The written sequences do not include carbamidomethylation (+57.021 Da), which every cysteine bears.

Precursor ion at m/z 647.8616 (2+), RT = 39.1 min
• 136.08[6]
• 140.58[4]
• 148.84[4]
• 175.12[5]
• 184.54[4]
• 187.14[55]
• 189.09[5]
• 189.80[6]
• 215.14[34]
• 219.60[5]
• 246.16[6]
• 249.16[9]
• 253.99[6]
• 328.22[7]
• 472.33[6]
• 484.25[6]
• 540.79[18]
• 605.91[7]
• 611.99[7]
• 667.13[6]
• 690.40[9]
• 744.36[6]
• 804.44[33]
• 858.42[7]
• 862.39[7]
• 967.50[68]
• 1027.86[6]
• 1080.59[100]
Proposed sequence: TILYNW[+31.9898]LIAR
Confidence in the match: probable
Mods: dioxidation on W6 | Chemical formula: C61H95N15O16 | Precursor error: +0.4 ppm | Cleavages seen: 7 of 9 | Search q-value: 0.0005 | Neutral mass: 1293.709 Da
Interpreted peaks: {"y1": 175.12, "y2": 246.16, "y4": 472.33, "y5": 690.40, "y6": 804.44, "y7": 967.50, "y7 2+": 484.25, "y8": 1080.59, "y8 2+": 540.79, "b2": 215.14, "b3": 328.22, "a2": 187.14, "immonium Y": 136.08}

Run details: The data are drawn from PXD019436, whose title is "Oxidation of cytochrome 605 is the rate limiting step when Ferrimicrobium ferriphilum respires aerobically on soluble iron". This one is from Ferrimicrobium acidiphilum DSM 19497. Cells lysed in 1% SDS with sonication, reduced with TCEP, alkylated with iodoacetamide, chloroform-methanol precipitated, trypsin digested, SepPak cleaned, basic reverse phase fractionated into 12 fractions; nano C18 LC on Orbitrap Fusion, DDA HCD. Experimental condition: strain: DSM 19497; material: cells. The digest was prepared with trypsin. Note that the data were acquired on Orbitrap Fusion with HCD fragmentation.